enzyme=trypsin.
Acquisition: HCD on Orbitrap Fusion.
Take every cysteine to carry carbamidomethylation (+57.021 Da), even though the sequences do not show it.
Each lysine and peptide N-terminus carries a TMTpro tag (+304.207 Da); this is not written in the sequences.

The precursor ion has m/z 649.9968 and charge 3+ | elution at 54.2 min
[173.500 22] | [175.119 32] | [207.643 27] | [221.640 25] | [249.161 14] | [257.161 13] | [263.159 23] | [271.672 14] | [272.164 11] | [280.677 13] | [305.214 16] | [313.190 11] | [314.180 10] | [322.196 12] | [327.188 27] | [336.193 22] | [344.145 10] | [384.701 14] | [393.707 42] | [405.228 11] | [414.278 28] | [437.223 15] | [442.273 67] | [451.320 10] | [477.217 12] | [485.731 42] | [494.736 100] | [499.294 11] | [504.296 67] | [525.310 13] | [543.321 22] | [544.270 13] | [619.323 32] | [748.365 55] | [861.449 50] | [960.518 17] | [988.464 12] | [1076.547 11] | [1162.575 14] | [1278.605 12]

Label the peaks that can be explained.
y1	175.119
y3	405.228
y4	504.296
y5	619.323
y6	748.365
y7	861.449
y8	960.518
y10	1162.575
b1	442.273
b1++	221.640
b2	543.321
b2++	272.164
b3++	336.193
b4++	393.707
b5++	437.223
b6	988.464
b6++	494.736
b7++	544.270
y2-NH3	257.161
b2-H2O	525.310
b2-H2O++	263.159
b3-H2O++	327.188
b4-H2O++	384.701
b6-H2O++	485.731
a1	414.278
int. EDV	344.145
intact tag	305.214

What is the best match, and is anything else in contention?
* HTQDSDVIEDVMVR, 0.99